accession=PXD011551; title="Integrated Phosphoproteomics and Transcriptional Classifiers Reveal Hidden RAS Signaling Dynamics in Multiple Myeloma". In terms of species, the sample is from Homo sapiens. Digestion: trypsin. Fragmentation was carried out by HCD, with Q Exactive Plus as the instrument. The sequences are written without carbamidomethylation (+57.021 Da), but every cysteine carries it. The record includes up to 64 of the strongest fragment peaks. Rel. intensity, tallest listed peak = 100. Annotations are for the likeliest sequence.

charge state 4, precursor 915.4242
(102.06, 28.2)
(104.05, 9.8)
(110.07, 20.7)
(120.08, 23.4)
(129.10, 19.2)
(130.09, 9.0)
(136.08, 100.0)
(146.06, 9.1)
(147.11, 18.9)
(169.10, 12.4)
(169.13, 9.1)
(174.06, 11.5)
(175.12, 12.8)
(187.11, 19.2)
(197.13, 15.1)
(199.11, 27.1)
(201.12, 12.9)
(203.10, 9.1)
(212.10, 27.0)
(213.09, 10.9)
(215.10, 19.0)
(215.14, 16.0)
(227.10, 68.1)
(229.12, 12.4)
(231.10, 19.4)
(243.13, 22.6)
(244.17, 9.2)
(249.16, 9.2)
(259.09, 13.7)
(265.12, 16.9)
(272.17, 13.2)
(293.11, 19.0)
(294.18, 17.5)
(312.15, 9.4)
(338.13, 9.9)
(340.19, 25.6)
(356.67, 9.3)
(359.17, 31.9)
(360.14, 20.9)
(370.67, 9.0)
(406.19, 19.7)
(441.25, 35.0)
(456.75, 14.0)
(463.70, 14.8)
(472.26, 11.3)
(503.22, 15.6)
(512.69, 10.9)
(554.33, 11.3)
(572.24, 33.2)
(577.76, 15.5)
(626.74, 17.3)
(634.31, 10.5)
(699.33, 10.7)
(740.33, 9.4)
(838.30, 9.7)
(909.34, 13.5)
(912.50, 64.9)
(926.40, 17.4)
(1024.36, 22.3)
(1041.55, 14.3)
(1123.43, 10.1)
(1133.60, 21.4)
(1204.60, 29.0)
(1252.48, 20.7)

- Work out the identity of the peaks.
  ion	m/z
y1	147.11
y2	294.18
y3	441.25
y4	554.33
y7	912.50
y7(2+)	456.75
y8	1041.55
y9	1204.60
b5	503.22
b8	838.30
b9	909.34
b10(2+)	512.69
b11	1123.43
b12	1252.48
b12(2+)	626.74
y1-H2O	129.10
y1-NH3	130.09
b6-H3PO4	572.24
b8-H3PO4	740.33
b8-H3PO4(2+)	370.67
b9-H3PO4(2+)	406.19
b10-H3PO4	926.40
b10-H3PO4(2+)	463.70
b12-H3PO4(2+)	577.76
b13-H3PO4(2+)	634.31
int PA	169.10
int DV-CO	187.11
int EP-CO	199.11
int VT	201.12
int TE-CO	203.10
int PN	212.10
int TE-H2O	213.09
int DV	215.10
int EI-CO	215.14
int EP	227.10
int VE	229.12
int TE	231.10
int EI	243.13
int EE	259.09
int EY-CO	265.12
int EY	293.11
int PEI	340.19
int PNF	359.17
int TEE	360.14
int PNFI	472.26
imm E	102.06
imm F	120.08
imm Y	136.08

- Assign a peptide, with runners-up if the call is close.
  {"SRGSDS[Phospho]PAADVEIEYVTEEPEIYEPNFIFFK": 0.85}

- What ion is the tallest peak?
  The peak at m/z 136.08 belongs to imm Y, i.e. the immonium ion of tyrosine.

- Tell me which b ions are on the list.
  b5, b8, b9, b10, b11 and b12.